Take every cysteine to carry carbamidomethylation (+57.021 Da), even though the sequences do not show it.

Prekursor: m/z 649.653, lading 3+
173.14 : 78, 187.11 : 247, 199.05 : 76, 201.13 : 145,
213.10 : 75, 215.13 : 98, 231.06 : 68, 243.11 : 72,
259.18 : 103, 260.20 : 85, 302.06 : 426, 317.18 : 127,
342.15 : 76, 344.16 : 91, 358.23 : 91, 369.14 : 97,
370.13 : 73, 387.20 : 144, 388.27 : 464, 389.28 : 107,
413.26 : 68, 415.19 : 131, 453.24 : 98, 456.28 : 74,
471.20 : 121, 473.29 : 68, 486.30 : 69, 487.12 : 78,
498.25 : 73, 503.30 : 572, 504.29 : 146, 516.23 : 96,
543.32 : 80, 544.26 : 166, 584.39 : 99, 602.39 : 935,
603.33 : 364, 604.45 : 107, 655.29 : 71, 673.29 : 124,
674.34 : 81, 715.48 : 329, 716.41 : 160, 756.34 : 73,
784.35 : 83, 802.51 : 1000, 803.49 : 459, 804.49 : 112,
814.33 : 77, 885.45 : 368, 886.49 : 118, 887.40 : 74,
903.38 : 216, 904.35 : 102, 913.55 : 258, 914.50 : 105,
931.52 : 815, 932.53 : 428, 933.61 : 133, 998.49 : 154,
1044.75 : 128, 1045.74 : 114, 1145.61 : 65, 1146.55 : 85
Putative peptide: ADDIEEETIESLVDAGLK
Certainty: high, 99%
Elemental formula: C82H135N19O35 | Monoisotopic mass: 1945.9368 Da | Intensity explained: 78% | Bonds covered: 14 of 17 | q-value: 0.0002 | Neutral mass: 1945.937 Da | Order not fixed by the main ion series: A1-D2, E7-T8, L17-K18
Ions assigned: 187.11: b2, 260.20: y2, 302.06: b3, 317.18: y3, 358.23: y7++, 387.20: a4, 388.27: y4, 389.28: y4 M+1, 415.19: b4, 486.30: y5-NH3, 503.30: y5, 504.29: y5 M+1, 516.23: a5, 544.26: b5, 584.39: y6-H2O, 602.39: y6, 603.33: y6 M+1, 655.29: b6-H2O, 673.29: b6, 715.48: y7, 716.41: y7 M+1, 784.35: b7-H2O, 802.51: y8, 803.49: y8 M+1, 885.45: b8-H2O, 886.49: b8-H2O M+1, 903.38: b8, 904.35: b8 M+1, 913.55: y9-H2O, 914.50: y9-H2O M+1, 931.52: y9, 932.53: y9 M+1, 998.49: b9-H2O, 1044.75: y10

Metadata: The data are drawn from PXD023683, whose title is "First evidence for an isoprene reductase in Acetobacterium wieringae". Sample conditions: organism: enrichment culture (Acetobacterium wieringae and Comamonas sp.); material: cells; medium: H2/bicarbonate minimal medium; treatment: isoprene; time: 10 days. Proteins were digested with trypsin. Instrument: Orbitrap Fusion Lumos; fragmentation: HCD. Fragments were measured at unit resolution, so match them within 0.5 m/z.